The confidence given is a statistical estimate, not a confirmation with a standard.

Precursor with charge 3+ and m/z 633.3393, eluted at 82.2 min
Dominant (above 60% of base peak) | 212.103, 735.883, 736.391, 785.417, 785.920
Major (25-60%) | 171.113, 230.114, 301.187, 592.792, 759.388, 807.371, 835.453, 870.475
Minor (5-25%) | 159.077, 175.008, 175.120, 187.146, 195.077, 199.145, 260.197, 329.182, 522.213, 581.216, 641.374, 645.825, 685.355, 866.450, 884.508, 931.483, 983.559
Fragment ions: 260.197 y2, 641.374 y5, 884.508 y7, 983.559 y8, 685.355 y11 2+, 735.883 y12 2+, 785.417 y13 2+, 870.475 y15 2+, 159.077 b2, 230.114 b3, 329.182 b4, 212.103 b3-H2O, 301.187 a4, 171.113 internal AV, 199.145 internal VV, 736.391 y12 2+ isotope, 785.920 y13 2+ isotope
Top hit: ASAVVTQEEVKDFPHIK
Confidence in the match: 0.99
Chemical formula: C85H136N22O27
Calculated mass: 1896.9945 Da
Mass error: +0.8 ppm
Share of listed intensity explained: 68%
Bond coverage: 9 of 16
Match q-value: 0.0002
Source protein: UDP-3-O-acylglucosamine N-acyltransferase (lpxD, O66817)
Protein positions: 54-70
Species: Aquifex aeolicus
Precursor neutral mass: 1896.996 Da

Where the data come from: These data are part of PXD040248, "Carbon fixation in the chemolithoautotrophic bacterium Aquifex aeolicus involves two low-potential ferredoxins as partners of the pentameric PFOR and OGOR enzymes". The sample originates from Aquifex aeolicus. The peptides come from proteins digested with trypsin. Run on Q Exactive, fragmented with HCD.